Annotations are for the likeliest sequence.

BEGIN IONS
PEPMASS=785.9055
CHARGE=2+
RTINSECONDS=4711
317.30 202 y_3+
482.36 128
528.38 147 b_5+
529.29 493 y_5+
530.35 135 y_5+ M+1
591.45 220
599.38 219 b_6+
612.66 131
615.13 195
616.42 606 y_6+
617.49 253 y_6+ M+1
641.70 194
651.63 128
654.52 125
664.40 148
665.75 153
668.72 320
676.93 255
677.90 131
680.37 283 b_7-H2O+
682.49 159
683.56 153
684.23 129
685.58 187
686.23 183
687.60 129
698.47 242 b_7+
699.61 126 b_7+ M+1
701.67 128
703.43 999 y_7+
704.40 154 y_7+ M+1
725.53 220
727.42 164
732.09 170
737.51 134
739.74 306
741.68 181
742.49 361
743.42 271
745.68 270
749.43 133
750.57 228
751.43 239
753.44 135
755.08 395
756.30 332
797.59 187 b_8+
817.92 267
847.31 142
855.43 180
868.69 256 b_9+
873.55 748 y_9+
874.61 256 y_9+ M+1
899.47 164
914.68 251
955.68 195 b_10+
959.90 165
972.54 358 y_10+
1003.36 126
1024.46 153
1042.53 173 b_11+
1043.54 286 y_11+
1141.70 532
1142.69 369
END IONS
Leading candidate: LGELDAVVASSPDAAR
Assignment confidence: high, 99%
Modified residues: none | Elemental formula: C66H111N19O25 | Calculated monoisotopic mass: 1569.7999 Da | Error: -2.2 ppm | Matched intensity: 41% | Cleavages seen: 8 of 15 | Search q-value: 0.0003 | Order not shown by the fragments: L1-D5, P12-D13, A14-R16

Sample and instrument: Organisms in this study: Triticum aestivum and [Pennisetum] glaucum subsp. monodii. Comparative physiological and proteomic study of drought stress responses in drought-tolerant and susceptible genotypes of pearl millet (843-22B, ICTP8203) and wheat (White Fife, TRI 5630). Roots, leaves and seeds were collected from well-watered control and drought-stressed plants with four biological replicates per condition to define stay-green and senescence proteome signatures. Experimental condition: extract: total protein, SDS-PAGE pre-fractionated, in-gel tryptic digest. For digestion, trypsin was used. Mass spectrometer LTQ Orbitrap Elite, fragmentation CID. Fragment m/z values are accurate only to about 0.5.